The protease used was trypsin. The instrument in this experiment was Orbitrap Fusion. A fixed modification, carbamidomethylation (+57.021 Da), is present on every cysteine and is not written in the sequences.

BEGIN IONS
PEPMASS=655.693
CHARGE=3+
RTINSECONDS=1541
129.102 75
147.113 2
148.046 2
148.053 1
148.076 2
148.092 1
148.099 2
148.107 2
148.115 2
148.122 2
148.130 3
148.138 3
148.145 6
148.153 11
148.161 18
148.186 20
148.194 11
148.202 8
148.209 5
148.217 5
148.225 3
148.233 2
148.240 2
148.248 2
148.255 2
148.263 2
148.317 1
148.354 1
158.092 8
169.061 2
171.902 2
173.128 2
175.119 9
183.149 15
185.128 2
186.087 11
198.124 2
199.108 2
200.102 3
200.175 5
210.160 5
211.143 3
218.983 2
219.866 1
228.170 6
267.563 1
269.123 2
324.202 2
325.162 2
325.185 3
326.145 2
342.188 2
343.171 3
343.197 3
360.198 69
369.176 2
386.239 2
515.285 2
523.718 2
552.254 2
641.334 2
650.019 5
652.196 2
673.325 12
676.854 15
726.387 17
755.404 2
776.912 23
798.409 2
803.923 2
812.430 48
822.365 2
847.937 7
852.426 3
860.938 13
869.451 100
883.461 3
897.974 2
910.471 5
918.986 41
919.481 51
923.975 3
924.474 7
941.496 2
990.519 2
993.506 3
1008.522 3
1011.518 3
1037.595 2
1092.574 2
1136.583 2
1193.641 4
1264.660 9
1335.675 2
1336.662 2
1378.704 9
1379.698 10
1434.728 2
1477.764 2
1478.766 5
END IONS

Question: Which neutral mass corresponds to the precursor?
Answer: In daltons, 1964.057, from (m/z − 1.00728) × 3.

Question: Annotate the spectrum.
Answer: 158.092 [y1-NH3], 175.119 [y1], 186.087 [internal NA], 198.124 [b4-H2O++], 199.108 [internal PT], 200.102 [internal AQ], 200.175 [a2], 210.160 [b2-H2O], 211.143 [b2-NH3], 228.170 [b2], 324.202 [b3-H2O], 325.185 [b3-NH3], 342.188 [y3-H2O], 343.171 [y3-NH3], 343.197 [internal ATVA], 360.198 [y3], 641.334 [y11++], 650.019 [p-NH3+++], 673.325 [y6], 676.854 [y12++], 726.387 [y13++], 776.912 [y14++], 803.923 [y15-NH3++], 812.430 [y15++], 852.426 [y8-NH3], 860.938 [y16-NH3++], 869.451 [y8], 910.471 [y17-NH3++], 918.986 [y17++], 919.481 [y17++ iso1], 1008.522 [y9-NH3], 1136.583 [y10-NH3], 1335.675 [y12-NH3]

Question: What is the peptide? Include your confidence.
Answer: KVNATVAQQRPVPTDQGR
ID confidence: confident